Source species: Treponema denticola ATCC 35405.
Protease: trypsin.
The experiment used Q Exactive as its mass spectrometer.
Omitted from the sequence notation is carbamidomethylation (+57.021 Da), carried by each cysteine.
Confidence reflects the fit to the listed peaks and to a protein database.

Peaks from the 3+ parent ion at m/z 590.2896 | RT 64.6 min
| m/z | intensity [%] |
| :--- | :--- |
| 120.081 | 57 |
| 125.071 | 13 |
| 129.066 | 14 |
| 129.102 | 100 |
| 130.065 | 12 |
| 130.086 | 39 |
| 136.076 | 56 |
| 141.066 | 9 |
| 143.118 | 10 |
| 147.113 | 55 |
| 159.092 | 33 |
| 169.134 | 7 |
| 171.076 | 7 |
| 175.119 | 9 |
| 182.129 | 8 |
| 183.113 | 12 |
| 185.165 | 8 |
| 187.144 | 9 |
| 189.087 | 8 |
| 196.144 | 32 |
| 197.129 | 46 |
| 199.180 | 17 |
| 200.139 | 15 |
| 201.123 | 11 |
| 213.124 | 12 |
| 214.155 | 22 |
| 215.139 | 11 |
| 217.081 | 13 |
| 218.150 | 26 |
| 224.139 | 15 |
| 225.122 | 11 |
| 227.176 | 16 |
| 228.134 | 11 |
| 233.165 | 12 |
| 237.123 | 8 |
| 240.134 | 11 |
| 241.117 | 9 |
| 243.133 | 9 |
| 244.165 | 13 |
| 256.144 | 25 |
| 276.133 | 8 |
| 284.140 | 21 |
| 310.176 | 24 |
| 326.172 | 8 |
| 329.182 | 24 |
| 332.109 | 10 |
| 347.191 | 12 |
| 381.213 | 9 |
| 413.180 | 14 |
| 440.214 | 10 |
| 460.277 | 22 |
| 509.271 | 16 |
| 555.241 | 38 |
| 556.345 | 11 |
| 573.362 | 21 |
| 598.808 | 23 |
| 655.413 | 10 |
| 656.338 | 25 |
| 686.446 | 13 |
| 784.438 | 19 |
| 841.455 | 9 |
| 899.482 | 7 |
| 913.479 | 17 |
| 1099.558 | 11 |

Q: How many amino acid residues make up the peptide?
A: It contains 15 residues.

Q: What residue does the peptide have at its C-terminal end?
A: K = lysine.

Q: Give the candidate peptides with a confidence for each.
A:
1. QLTDDPWEKFGAAYK, probability 0.99

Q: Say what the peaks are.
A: 120.08 = immonium F; 129.07 = internal-GA; 129.10 = y1-H2O; 130.09 = y1-NH3; 136.08 = immonium Y; 147.11 = y1; 159.09 = immonium W; 187.14 = internal-LT-CO; 189.09 = internal-TD-CO; 197.13 = internal-LT-H2O; 214.16 = a2; 215.14 = internal-LT; 217.08 = internal-TD; 224.14 = b2-H2O; 225.12 = b2-NH3; 256.14 = internal-PW-CO; 276.13 = internal-FGA; 284.14 = internal-PW; 310.18 = y2; 326.17 = b3-NH3; 332.11 = internal-TDD; 381.21 = y3; 413.18 = internal-PWE; 440.21 = b4-H2O; 509.27 = y5; 555.24 = b5-H2O; 598.81 = y10++; 656.34 = y6; 784.44 = y7; 913.48 = y8; 1099.56 = y9
Apparently also in the isolation window: KAVLGSVEDNALIIEAK (3+, m/z 590.67): 200.14 = b2; 218.15 = y2; 347.19 = y3; 460.28 = y4; 556.35 = b6; 573.36 = y5; 655.41 = b7; 686.45 = y6; 899.48 = b9